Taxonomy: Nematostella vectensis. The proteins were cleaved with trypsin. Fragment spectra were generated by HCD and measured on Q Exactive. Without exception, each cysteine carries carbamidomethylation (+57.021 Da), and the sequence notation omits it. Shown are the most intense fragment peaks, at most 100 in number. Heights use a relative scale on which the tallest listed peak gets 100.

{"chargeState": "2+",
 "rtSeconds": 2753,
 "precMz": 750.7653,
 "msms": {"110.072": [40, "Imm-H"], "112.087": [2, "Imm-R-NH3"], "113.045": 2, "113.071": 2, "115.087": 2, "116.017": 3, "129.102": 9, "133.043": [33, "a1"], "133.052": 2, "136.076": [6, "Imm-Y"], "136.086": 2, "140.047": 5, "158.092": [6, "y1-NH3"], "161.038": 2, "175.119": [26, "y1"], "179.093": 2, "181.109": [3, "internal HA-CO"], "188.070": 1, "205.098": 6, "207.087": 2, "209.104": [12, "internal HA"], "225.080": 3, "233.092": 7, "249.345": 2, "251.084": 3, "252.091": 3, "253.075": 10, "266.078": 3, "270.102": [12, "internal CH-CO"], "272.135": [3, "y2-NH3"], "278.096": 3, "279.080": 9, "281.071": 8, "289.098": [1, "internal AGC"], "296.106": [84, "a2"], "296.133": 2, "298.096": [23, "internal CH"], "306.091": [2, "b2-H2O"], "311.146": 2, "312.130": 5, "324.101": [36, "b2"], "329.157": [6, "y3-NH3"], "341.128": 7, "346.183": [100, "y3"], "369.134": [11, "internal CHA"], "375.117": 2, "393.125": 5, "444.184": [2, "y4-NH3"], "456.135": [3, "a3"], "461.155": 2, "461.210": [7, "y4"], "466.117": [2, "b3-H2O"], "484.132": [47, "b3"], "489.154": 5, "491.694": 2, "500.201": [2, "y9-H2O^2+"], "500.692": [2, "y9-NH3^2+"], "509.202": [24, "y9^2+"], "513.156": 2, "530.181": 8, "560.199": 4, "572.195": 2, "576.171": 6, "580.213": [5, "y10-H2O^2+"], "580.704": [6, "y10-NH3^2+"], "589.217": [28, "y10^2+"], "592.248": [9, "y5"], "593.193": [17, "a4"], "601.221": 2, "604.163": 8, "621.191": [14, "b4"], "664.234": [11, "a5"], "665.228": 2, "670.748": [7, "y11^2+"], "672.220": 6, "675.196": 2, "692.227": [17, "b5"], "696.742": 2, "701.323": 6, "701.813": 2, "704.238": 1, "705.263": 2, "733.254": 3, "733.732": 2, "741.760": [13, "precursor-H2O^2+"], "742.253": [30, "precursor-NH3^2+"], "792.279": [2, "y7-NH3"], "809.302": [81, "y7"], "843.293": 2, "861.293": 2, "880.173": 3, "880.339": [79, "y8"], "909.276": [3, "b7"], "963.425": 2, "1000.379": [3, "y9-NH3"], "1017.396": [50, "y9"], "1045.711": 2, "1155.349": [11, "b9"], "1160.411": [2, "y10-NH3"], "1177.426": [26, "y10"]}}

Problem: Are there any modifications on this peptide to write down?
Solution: The answer is no.

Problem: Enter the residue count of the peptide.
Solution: 12 residues long.

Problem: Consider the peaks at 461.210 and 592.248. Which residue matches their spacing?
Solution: The two peaks differ by 131.038; this matches methionine (M), residue mass 131.040.

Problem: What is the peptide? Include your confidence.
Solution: CYCHAGCMDGNR, probability 99%

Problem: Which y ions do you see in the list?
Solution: y1, y3, y4, y5, y7, y8, y9, y10 and y11.